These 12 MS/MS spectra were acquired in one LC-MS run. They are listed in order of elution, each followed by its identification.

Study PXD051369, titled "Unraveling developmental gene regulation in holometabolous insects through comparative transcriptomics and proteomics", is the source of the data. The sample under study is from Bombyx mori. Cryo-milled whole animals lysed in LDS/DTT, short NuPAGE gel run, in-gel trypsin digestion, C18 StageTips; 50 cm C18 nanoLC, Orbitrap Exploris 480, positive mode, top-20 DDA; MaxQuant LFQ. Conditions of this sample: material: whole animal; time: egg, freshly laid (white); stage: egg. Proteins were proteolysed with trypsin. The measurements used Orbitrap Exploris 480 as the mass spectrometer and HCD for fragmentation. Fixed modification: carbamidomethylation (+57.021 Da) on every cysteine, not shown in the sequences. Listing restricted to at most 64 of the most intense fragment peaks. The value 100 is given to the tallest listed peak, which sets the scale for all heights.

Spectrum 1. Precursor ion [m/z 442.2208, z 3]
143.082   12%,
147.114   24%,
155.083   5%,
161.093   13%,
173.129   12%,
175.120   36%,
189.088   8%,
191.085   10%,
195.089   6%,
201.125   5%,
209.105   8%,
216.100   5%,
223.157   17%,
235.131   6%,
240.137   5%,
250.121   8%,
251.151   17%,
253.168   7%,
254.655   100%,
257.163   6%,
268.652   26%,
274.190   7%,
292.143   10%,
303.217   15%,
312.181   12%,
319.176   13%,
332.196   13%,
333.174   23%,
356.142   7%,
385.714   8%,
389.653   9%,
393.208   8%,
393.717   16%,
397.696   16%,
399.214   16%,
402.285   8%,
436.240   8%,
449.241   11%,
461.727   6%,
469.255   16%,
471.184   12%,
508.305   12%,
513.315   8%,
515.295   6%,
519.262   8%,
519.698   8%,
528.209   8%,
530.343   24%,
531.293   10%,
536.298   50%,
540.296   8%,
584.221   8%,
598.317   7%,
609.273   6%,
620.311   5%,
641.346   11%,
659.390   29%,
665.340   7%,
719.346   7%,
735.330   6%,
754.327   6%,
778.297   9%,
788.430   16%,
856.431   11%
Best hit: M(ox)AHISQTAHGQK
Confidence in the match: 90%
Chemical formula: C54H89N19O18S
Precursor error: +3.9 ppm
Matched intensity: 16%
Protein: Eukaryotic translation initiation factor 3 subunit A (A0A8R2APM8)
Observed mass: 1323.641 Da
Peak labels: 147.114 [y1] | 155.083 [b2-CH4SO] | 191.085 [a2] | 235.131 [y4++] | 257.163 [y2-H2O] | 292.143 [b3-CH4SO] | 332.196 [y3] | 356.142 [b3] | 393.208 [y11+++] | 469.255 [y4] | 540.296 [y5] | 641.346 [y6] | 856.431 [y8]
Looks chimeric with: LREHEEQVRK, 3+, precursor 441.91. Ions: 303.217 [y2] | 402.285 [y3] | 530.343 [y4] | 536.298 [b4] | 659.390 [y5] | 665.340 [b5] | 788.430 [y6]

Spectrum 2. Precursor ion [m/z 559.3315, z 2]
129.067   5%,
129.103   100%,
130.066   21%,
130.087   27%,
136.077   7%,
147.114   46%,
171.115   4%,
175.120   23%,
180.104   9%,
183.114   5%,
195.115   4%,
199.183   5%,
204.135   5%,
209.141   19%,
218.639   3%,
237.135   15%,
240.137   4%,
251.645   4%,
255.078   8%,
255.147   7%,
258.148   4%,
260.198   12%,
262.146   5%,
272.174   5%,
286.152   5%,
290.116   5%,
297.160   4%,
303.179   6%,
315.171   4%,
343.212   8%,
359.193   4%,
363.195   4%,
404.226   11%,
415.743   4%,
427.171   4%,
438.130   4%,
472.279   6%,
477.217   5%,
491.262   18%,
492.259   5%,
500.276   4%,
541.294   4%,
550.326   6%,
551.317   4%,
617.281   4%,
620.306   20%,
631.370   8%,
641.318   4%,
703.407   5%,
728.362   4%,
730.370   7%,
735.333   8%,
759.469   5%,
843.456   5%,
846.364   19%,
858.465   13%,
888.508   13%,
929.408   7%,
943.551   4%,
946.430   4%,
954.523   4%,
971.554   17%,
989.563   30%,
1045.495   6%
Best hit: KTEKEELLK
Confidence in the match: 99%
Chemical formula: C49H88N12O17
Precursor error: +8.4 ppm
Matched intensity: 46%
Protein: BRO1 domain-containing protein (A0A8R1WH06)
Observed mass: 1116.648 Da
Peak labels: 129.103 [y1-H2O] | 130.087 [y1-NH3] | 147.114 [y1] | 260.198 [y2] | 359.193 [b3] | 500.276 [internal KEEL] | 550.326 [parent-H2O++] | 631.370 [y5] | 728.362 [b6-NH3] | 759.469 [y6] | 858.465 [b7] | 888.508 [y7] | 943.551 [a8] | 954.523 [b8-NH3] | 971.554 [b8] | 989.563 [y8]

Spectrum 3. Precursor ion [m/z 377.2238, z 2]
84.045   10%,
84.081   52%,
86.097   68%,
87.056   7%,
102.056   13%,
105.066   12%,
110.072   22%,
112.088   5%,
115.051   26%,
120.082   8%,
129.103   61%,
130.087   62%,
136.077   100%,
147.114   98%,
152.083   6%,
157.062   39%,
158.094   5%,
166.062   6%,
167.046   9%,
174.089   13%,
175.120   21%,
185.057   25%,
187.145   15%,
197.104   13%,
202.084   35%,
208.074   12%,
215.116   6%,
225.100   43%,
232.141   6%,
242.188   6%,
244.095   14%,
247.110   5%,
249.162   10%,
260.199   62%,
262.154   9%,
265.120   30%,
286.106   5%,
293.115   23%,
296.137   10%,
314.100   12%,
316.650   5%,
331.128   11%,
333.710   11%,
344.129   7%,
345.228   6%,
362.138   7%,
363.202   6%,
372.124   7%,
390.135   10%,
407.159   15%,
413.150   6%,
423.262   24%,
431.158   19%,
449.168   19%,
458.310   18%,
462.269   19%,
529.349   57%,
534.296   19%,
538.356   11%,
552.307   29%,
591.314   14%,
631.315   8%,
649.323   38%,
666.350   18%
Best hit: SHALLGR
Confidence in the match: 99%
Chemical formula: C32H56N12O9
Precursor error: +4.9 ppm
Matched intensity: 21%
Protein: GMP synthase (glutamine-hydrolyzing) (A0A8R1WHW2)
Observed mass: 752.433 Da
Peak labels: 86.097 [L/I immonium] | 110.072 [H immonium] | 112.088 [R-NH3 immonium] | 158.094 [y1-NH3] | 175.120 [y1] | 197.104 [a2] | 215.116 [y2-NH3] | 225.100 [b2] | 232.141 [y2] | 296.137 [b3] | 333.710 [y6++] | 345.228 [y3] | 458.310 [y4] | 529.349 [y5]

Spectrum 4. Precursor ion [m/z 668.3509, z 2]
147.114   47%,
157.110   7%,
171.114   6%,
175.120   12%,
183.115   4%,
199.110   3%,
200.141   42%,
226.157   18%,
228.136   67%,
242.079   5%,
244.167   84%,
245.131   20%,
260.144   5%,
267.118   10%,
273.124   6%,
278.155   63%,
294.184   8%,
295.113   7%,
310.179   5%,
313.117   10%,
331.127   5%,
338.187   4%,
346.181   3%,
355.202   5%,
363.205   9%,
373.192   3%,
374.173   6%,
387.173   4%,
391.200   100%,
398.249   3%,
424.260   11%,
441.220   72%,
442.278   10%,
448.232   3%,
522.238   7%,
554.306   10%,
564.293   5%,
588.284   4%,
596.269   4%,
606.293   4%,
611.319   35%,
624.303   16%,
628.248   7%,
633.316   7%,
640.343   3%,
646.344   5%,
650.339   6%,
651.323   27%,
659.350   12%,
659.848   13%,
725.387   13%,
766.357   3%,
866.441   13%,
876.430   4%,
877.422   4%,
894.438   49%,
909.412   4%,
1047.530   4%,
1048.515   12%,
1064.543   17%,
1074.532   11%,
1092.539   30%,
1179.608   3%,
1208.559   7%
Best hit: RPLEDGPEPTPK
Confidence in the match: 90%
Chemical formula: C58H94N16O20
Precursor error: +3.2 ppm
Matched intensity: 36%
Observed mass: 1334.687 Da
Peak labels: 147.114 [y1] | 226.157 [y2-H2O] | 244.167 [y2] | 424.260 [y4-H2O] | 611.319 [b5] | 659.350 [parent-H2O++] | 659.848 [parent-H2O++ M+1] | 725.387 [y7] | 866.441 [a8] | 876.430 [b8-H2O] | 894.438 [b8] | 1064.543 [a10] | 1074.532 [b10-H2O] | 1092.539 [b10] | 1179.608 [y11]

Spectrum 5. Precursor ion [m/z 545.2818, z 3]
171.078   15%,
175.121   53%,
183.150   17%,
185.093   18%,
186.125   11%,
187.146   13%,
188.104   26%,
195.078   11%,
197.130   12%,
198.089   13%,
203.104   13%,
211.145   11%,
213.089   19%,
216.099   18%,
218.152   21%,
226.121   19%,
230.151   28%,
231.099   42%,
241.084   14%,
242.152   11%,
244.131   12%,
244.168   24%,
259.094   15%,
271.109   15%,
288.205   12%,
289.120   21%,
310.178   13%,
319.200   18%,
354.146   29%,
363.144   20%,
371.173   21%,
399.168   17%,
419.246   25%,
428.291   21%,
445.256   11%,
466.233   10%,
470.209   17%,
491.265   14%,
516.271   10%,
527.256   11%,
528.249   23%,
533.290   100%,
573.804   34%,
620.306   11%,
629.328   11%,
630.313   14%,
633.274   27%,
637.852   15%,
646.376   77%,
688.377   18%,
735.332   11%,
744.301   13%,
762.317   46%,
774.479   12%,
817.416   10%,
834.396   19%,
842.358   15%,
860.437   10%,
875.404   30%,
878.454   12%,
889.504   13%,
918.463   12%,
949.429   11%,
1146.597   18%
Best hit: EETKGAEDKLNMIR
Confidence in the match: 99%
Chemical formula: C67H116N20O25S
Precursor error: +5.8 ppm
Matched intensity: 39%
Protein: 14-3-3 protein epsilon (778465, Q1HPT4)
Observed mass: 1632.824 Da
Peak labels: 175.121 [y1] | 231.099 [a2] | 241.084 [b2-H2O] | 259.094 [b2] | 288.205 [y2] | 419.246 [y3] | 445.256 [y7++] | 527.256 [b5-H2O] | 533.290 [y4] | 573.804 [y10++] | 637.852 [y11++] | 646.376 [y5] | 688.377 [y12++] | 774.479 [y6] | 817.416 [parent++] | 842.358 [b8-H2O] | 889.504 [y7] | 1146.597 [y10]

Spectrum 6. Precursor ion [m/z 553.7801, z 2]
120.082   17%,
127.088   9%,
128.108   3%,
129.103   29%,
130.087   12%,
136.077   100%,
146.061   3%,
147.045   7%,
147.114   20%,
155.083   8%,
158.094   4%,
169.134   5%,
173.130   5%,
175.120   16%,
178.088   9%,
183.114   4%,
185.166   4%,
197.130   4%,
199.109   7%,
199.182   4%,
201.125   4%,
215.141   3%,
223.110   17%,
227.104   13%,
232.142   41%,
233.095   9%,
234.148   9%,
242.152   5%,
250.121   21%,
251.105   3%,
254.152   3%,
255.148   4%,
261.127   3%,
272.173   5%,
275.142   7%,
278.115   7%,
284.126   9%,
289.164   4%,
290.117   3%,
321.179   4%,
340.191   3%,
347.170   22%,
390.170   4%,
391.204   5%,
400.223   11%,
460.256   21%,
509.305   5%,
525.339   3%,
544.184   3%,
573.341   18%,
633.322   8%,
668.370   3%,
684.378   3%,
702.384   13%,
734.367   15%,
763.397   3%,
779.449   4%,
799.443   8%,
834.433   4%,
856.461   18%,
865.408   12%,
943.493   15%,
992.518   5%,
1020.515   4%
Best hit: AGIMTCLNAR
Confidence in the match: 90%
Chemical formula: C44H79N15O14S2
Precursor error: +7.6 ppm
Matched intensity: 9%
Protein: DNA replication licensing factor MCM7 (MCM7, Q60GE6)
Observed mass: 1105.546 Da
Peak labels: 158.094 [y1-NH3] | 175.120 [y1] | 242.152 [b3] | 633.322 [y5] | 734.367 [y6] | 865.408 [y7]

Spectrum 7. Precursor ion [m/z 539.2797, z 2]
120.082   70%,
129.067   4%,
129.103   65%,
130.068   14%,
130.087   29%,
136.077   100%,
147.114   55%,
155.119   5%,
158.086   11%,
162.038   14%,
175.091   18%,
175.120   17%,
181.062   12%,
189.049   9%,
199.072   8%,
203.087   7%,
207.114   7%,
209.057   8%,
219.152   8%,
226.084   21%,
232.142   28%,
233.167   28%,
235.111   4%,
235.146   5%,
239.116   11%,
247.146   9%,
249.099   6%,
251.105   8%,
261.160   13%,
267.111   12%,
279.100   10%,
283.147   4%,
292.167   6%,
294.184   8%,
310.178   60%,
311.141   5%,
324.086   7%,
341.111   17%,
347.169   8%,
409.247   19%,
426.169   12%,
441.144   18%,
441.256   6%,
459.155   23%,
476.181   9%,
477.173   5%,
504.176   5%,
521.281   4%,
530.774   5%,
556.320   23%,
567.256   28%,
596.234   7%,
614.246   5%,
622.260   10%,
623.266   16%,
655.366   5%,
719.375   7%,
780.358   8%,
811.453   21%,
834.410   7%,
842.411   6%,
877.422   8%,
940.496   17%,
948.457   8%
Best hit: HEGVFGLYR
Confidence in the match: 99%
Chemical formula: C50H72N14O13
Precursor error: +4.2 ppm
Matched intensity: 26%
Observed mass: 1076.545 Da
Peak labels: 120.082 [F immonium] | 136.077 [Y immonium] | 175.120 [y1] | 239.116 [a2] | 249.099 [b2-H2O] | 267.111 [b2] | 530.774 [parent-NH3++] | 655.366 [y5] | 811.453 [y7] | 940.496 [y8]

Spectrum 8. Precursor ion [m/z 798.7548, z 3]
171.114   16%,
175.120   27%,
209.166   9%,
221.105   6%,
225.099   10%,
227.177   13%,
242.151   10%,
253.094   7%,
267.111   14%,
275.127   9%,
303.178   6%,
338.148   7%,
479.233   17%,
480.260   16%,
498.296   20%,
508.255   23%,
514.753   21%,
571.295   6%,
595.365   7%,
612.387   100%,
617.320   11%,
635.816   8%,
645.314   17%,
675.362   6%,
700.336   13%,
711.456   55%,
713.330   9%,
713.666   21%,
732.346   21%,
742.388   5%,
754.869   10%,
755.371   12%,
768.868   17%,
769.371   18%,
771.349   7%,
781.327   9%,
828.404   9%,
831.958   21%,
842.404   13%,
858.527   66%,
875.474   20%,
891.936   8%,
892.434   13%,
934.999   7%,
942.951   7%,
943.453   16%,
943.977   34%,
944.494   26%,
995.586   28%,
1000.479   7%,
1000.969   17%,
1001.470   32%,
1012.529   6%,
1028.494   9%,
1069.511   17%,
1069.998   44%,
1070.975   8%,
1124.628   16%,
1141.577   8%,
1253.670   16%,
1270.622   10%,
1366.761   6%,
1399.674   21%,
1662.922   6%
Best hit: AVAEHHSPQALEEHFVPLVQR
Confidence in the match: 99%
Chemical formula: C107H164N32O31
Precursor error: +7.7 ppm
Matched intensity: 69%
Observed mass: 2393.243 Da
Peak labels: 171.114 [b2] | 175.120 [y1] | 225.099 [internal HS] | 242.151 [b3] | 267.111 [internal EH] | 275.127 [internal HH] | 303.178 [y2] | 338.148 [internal AEH] | 479.233 [b9++] | 480.260 [a5] | 498.296 [y8++] | 508.255 [b5] | 514.753 [b10++] | 571.295 [b11++] | 595.365 [y5-NH3] | 612.387 [y5] | 617.320 [a6] | 635.816 [b12++] | 645.314 [b6] | 675.362 [y11-NH3++] | 700.336 [b13++] | 711.456 [y6] | 732.346 [b7] | 768.868 [b14++] | 769.371 [b14++ M+1] | 831.958 [y14++] | 842.404 [b15++] | 858.527 [y7] | 875.474 [y15++] | 891.936 [b16++] | 892.434 [b16++ M+1] | 934.999 [y16-H2O++] | 995.586 [y8] | 1012.529 [y17++] | 1028.494 [b10] | 1124.628 [y9] | 1141.577 [b11] | 1253.670 [y10] | 1270.622 [b12] | 1366.761 [y11] | 1399.674 [b13]

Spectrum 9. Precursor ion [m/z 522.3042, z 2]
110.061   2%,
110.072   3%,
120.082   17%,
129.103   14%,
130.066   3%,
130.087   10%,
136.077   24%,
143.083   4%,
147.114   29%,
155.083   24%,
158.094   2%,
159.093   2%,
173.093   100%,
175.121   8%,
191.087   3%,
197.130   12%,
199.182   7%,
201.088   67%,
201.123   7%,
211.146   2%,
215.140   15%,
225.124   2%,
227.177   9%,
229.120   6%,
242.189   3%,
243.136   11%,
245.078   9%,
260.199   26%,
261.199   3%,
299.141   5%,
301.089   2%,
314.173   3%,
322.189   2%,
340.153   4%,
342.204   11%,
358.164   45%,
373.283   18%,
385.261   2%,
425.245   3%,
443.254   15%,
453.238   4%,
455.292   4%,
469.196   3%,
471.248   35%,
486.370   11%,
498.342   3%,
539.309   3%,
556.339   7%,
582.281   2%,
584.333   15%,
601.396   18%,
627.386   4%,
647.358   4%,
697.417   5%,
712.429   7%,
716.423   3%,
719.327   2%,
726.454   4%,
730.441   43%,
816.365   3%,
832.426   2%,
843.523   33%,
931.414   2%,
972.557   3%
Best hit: AEIEDILIK
Confidence in the match: 99%
Chemical formula: C47H82N10O16
Precursor error: +2.7 ppm
Matched intensity: 73%
Observed mass: 1042.594 Da
Peak labels: 129.103 [y1-H2O] | 130.087 [y1-NH3] | 147.114 [y1] | 173.093 [a2] | 199.182 [internal IL-CO] | 201.088 [b2] | 201.123 [internal DI-CO] | 215.140 [internal EI-CO] | 225.124 [internal EI-H2O] | 227.177 [internal IL] | 229.120 [internal DI] | 242.189 [y2-H2O] | 243.136 [internal EI] | 245.078 [internal ED] | 260.199 [y2] | 314.173 [b3] | 340.153 [internal IED-H2O] | 342.204 [internal DIL] | 358.164 [internal IED] | 373.283 [y3] | 455.292 [internal DILI] | 471.248 [internal IEDI] | 486.370 [y4] | 601.396 [y5] | 712.429 [y6-H2O] | 730.441 [y6] | 843.523 [y7]

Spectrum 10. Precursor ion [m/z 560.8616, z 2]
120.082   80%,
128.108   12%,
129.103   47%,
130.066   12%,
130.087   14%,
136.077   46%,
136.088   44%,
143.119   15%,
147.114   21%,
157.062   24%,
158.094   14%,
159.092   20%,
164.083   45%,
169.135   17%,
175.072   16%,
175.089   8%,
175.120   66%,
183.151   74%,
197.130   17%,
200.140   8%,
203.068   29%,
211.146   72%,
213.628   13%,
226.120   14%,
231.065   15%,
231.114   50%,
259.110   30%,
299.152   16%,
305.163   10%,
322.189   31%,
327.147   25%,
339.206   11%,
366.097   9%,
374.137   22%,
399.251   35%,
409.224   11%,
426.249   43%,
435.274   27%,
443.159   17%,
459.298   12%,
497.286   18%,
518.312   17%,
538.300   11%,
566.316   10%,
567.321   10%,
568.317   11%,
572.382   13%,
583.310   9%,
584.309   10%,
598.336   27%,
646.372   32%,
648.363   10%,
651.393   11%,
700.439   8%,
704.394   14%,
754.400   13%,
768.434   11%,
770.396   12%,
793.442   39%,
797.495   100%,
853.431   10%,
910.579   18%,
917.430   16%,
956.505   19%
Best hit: LPLPQLAQLK
Confidence in the match: 99%
Chemical formula: C53H93N13O13
Precursor error: +6.3 ppm
Matched intensity: 28%
Protein: Prefoldin subunit 5 (A0A8R2G9Y0)
Observed mass: 1119.709 Da
Peak labels: 129.103 [y1-H2O] | 130.087 [y1-NH3] | 147.114 [y1] | 183.151 [a2] | 211.146 [b2] | 339.206 [internal LPQ] | 399.251 [y7++] | 459.298 [y4] | 538.300 [internal PQLAQ] | 572.382 [y5] | 700.439 [y6] | 797.495 [y7] | 910.579 [y8]

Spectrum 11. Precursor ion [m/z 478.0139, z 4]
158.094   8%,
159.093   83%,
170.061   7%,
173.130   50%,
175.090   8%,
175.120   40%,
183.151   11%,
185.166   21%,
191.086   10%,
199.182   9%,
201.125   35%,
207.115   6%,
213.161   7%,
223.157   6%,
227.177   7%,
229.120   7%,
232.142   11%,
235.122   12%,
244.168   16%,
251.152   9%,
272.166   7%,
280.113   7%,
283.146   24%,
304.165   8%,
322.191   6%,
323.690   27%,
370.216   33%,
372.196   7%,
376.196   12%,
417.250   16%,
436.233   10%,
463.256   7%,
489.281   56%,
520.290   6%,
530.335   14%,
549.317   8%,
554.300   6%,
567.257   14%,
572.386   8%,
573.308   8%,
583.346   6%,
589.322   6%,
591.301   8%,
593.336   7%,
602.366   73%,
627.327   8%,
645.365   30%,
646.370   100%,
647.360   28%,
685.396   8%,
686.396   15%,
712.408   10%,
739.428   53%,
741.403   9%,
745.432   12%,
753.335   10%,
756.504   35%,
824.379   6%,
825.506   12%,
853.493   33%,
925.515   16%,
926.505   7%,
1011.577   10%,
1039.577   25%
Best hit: MSQRPTGILWHLLSNR
Confidence in the match: 99%
Chemical formula: C84H137N27O22S
Precursor error: +5.9 ppm
Matched intensity: 53%
Protein: Methenyltetrahydrofolate synthase domain-containing protein (A0A8R2AK25)
Observed mass: 1908.026 Da
Peak labels: 158.094 [y1-NH3] | 159.093 [W immonium] | 173.130 [internal LS-CO] | 175.120 [y1] | 191.086 [a2] | 199.182 [internal IL-CO] | 201.125 [internal LS] | 223.157 [internal HL-CO] | 227.177 [internal IL] | 251.152 [internal HL] | 370.216 [y6++] | 376.196 [y3] | 436.233 [b8++] | 463.256 [y7++] | 489.281 [y4] | 593.336 [y15+++] | 602.366 [y5] | 646.370 [y11-H2O++] | 739.428 [y6] | 925.515 [y7]

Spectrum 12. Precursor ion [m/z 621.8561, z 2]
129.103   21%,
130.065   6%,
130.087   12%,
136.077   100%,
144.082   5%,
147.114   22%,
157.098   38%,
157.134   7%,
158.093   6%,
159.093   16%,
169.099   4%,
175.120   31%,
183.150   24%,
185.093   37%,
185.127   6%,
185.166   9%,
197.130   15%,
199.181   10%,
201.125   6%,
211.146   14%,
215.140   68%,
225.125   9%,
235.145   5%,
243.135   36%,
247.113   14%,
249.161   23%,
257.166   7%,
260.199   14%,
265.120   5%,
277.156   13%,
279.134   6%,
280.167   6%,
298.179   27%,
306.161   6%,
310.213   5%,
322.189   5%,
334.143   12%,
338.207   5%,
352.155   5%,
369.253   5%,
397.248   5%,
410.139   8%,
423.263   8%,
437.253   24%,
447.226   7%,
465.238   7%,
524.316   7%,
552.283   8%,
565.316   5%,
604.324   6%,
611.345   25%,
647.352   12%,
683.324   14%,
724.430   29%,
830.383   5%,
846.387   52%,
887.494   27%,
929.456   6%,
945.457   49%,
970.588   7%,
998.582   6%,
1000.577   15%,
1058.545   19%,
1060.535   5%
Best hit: ELLYLSTYLK
Confidence in the match: 99%
Chemical formula: C60H95N11O17
Precursor error: +5.6 ppm
Matched intensity: 41%
Protein: Ubiquitin-like domain-containing CTD phosphatase 1 (101735460, A0A8R1WGY7)
Observed mass: 1241.698 Da
Peak labels: 129.103 [y1-H2O] | 130.087 [y1-NH3] | 136.077 [Y immonium] | 147.114 [y1] | 215.140 [a2] | 225.125 [b2-H2O] | 243.135 [b2] | 260.199 [y2] | 334.143 [internal STY-H2O] | 338.207 [b3-H2O] | 352.155 [internal STY] | 423.263 [y3] | 465.238 [internal YLST] | 524.316 [y4] | 611.345 [y5] | 724.430 [y6] | 887.494 [y7] | 1000.577 [y8]